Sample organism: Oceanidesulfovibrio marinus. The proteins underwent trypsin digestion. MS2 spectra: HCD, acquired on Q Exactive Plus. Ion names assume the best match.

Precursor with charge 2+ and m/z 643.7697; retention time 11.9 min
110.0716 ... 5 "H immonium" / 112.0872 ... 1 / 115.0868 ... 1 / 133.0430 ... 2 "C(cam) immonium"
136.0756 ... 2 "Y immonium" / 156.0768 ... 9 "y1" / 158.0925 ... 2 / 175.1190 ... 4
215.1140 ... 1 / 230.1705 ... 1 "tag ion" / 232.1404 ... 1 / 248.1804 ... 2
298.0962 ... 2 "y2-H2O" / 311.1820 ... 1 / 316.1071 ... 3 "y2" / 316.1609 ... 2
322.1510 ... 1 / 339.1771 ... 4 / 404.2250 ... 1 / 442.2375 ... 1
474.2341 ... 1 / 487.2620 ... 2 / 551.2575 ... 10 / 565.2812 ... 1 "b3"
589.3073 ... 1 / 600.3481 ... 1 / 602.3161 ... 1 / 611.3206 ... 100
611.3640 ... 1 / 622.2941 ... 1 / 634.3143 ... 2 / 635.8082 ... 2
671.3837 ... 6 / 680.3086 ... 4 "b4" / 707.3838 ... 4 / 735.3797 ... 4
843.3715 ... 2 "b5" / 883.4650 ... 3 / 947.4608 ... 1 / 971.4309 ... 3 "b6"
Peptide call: [+229.1629]-YGDDYQC[+57.0215]H (0.80); other (0.20)